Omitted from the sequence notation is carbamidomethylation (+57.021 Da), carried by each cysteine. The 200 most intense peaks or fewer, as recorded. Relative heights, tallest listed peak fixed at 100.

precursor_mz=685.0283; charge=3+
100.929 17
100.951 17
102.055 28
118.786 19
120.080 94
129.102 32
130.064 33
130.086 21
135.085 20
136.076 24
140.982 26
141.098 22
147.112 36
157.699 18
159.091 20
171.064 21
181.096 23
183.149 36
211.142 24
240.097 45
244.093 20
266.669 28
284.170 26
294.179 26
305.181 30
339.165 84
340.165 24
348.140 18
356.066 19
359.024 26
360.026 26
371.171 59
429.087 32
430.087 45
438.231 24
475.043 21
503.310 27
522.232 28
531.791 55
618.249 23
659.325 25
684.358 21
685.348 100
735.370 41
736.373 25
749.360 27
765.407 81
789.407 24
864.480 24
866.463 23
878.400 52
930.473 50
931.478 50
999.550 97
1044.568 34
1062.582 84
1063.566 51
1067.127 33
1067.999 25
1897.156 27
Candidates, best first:
1. LFNM(+15.99)INELPTVFDVVTGK	99%
Chemical formula: C94H149N21O28S | Monoisotopic mass: 2052.0602 Da | Matched intensity: 31% | Bonds covered: 9 of 17 | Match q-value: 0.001
Explained peaks:
* 120.080 = imm F
* 1062.582 = y10
* 765.407 = y7
* 531.791 = y10^2
* 878.400 = b7
* 147.112 = y1
* 1044.568 = y10-18
* 129.102 = y1-18
* 305.181 = y3
* 522.232 = b4
* 102.055 = imm E
* 749.360 = b6
* 503.310 = y5
* 864.480 = y8
* 130.086 = y1-17

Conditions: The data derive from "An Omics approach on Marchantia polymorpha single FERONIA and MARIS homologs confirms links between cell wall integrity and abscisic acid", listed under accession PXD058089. Sample source (organism): Marchantia polymorpha. The sample: run type: fraction series; material: thallus with rhizoids; pooled conditions: Tak-1, Tak-2, Mpfer-1, Mpmri-1; extract: strong cation exchange fractionation; fraction: SCX fraction 7. Proteins were proteolysed with trypsin. Instrument: Q Exactive Plus (fragmentation by HCD).